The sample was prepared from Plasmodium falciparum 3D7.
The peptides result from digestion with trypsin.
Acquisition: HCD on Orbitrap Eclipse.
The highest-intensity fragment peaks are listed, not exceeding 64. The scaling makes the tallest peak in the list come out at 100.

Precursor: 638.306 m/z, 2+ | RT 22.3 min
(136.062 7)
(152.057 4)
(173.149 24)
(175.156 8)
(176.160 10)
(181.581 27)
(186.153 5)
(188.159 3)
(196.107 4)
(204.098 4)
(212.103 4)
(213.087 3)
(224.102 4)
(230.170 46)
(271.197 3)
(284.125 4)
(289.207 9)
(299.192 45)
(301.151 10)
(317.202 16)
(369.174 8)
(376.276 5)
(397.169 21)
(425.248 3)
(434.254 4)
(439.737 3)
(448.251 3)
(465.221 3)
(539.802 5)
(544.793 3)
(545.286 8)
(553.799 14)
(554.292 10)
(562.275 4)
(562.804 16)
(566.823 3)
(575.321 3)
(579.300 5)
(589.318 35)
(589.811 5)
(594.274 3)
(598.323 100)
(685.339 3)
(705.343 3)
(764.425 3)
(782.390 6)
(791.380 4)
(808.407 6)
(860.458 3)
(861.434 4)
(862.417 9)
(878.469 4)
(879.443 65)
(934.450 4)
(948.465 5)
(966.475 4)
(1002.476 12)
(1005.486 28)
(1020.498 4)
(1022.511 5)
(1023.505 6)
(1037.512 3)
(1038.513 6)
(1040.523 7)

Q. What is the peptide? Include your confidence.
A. (tmt)-S(ph)PPRNNPNA
Conf.: 0.95
Could also be: n/a

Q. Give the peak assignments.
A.
204.098	y2
230.170	whole tag
284.125	y3-NH3
301.151	y3
369.174	a1
397.169	b1
544.793	b8-H3PO4 2+
579.300	internal PPRNN
589.318	precursor-H3PO4 2+
685.339	y6
782.390	y7
862.417	y8-NH3
879.443	y8

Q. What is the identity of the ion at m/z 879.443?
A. Peak at m/z 879.443, assigned y8: the last 8 residues (PPRNNPNA), charge 1+.

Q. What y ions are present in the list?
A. y2, y3, y6, y7 and y8.

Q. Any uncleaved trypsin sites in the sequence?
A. Cleavage was missed after R4, for a total of 1.

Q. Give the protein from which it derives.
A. mRNA methyltransferase, putative (PF3D7_1235500, Q8I567), residues 638 to 646.